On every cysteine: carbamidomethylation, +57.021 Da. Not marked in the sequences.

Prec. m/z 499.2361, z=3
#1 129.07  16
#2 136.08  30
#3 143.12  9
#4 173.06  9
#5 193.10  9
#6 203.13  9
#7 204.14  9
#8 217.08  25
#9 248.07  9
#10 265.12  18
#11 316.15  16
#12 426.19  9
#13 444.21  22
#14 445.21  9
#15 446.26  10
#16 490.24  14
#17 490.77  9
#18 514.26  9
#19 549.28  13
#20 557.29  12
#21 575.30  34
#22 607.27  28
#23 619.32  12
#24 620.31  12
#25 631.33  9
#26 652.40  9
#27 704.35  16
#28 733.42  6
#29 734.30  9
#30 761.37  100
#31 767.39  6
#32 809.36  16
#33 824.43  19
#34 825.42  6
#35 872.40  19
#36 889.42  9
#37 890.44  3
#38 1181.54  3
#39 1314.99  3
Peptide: SEVAGYQGEEELGK
Est. probability: 99%
Other contenders: none found
Modified residues: none; Calculated mass: 1494.6838 Da; Precursor mass error: +1.8 ppm; Matched intensity: 60%; Bond coverage: 9 of 13; From protein: Malate dehydrogenase (LOC101499744, A0A1S2YU94); Order taken from the database: S1-E2, A4-G5, E11-L12, G13-K14
Labelled peaks: 204.14 is y2 | 446.26 is y4 | 575.30 is y5 | 704.35 is y6 | 761.37 is y7 | 889.42 is y8 | 217.08 is b2 | 316.15 is b3 | 444.21 is b5 | 607.27 is b6 | 557.29 is y5-H2O | 872.40 is y8-NH3 | 426.19 is b5-H2O | 129.07 is int. AG | 136.08 is imm(Y)

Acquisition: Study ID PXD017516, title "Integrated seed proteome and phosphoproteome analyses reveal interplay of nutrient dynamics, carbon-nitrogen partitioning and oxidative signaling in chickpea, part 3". Organism of origin: Cicer arietinum. The protein sample was treated with trypsin for digestion. Acquisition instrument: TripleTOF 6600.